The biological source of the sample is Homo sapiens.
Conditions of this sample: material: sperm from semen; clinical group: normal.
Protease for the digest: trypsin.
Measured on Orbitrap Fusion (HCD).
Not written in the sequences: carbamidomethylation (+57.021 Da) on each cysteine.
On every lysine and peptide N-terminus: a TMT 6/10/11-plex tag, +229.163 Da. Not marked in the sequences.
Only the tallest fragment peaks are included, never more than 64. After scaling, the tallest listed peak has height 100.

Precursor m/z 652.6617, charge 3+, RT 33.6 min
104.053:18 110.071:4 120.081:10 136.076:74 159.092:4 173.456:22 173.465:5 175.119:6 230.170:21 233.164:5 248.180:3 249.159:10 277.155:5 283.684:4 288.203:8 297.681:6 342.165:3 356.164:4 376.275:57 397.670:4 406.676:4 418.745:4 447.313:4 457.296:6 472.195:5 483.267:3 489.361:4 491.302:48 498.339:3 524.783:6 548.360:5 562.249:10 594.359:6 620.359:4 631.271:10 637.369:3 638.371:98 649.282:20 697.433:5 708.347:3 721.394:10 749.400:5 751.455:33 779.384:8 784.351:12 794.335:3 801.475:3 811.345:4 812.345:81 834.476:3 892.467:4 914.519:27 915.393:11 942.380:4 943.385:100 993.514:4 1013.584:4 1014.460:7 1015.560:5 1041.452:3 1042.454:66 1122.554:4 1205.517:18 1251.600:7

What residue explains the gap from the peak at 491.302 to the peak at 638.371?
The distance between the peaks is 147.069, which fits the residue mass of phenylalanine (F), 147.068.

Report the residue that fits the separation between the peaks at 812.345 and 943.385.
For a gap of 131.040, the match is methionine (M), with residue mass 131.040.

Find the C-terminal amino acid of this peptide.
Lysine (K).

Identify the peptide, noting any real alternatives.
GCDSYMVYLFDK, 99%

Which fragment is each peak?
imm. M (104.053); imm. F (120.081); imm. Y (136.076); cleaved tag (230.170); YL-CO internal (249.159); YL internal (277.155); y1 (376.275); y2 (491.302); b3 (562.249); y3-H2O (620.359); b4-H2O (631.271); y3 (638.371); b4 (649.282); y4 (751.455); a5 (784.351); b5-H2O (794.335); b5 (812.345); y5 (914.519); a6 (915.393); b6 (943.385); y6 (1013.584); a7 (1014.460); b7 (1042.454); b8 (1205.517)

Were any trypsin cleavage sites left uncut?
Missed cleavages: none.

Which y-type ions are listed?
y1, y2, y3, y4, y5 and y6.

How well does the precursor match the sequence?
We calculate m/z 652.6598, so the error is +3.0 ppm.